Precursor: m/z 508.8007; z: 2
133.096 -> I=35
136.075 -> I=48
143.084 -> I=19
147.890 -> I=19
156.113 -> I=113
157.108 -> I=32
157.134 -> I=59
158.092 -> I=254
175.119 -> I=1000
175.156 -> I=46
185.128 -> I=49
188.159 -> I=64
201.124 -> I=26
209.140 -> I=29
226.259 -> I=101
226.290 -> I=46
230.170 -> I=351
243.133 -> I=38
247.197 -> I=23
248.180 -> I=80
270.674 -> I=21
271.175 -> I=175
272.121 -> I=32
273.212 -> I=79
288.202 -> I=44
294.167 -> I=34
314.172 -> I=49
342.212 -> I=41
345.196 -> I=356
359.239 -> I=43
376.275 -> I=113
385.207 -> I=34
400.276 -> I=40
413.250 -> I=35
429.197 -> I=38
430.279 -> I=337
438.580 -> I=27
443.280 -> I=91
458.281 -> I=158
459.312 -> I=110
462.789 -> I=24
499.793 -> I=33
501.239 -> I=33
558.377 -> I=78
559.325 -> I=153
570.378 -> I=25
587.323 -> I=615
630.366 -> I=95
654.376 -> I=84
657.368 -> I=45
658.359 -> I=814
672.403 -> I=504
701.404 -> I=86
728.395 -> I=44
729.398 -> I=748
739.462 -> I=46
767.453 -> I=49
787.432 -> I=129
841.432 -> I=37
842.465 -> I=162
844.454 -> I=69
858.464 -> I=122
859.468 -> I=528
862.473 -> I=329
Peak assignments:
y1: 175.12
y2: 288.20
y3: 359.24
y4: 430.28
y6: 672.40
b1: 345.20
b2: 458.28
b3: 587.32
b4: 658.36
b5: 729.40
y1-H2O: 157.11
y1-NH3: 158.09
y2-NH3: 271.18
y3-NH3: 342.21
y4-NH3: 413.25
a4: 630.37
a5: 701.40
prec-H2O++: 499.79
internal-AL-CO: 157.13
internal-AL: 185.13
internal-LE: 243.13
internal-LEA: 314.17
internal-LEAA: 385.21
whole tag: 230.17
Best match: [TMT6plex]-DLEAALR
Estimated confidence: firm
Bonds covered: 6 of 6
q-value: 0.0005
Protein match: Prolyl 3-hydroxylase 2 (P3H2, Q8IVL5)
Position in protein: 66-72
Organism: Homo sapiens
Neutral mass: 1015.587 Da
Residues the ladder does not order: none

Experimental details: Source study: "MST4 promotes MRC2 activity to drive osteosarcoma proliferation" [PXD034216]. The analysed material came from Homo sapiens. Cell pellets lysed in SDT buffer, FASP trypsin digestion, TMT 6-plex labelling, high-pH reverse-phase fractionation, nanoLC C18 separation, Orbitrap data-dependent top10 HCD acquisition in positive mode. Sample details: strain: SaOS-2; material: osteosarcoma cells; tmt mix: MST4 overexpression and empty vector control, three replicates each. enzyme=trypsin. Acquisition details: instrument Orbitrap Fusion, fragmentation HCD.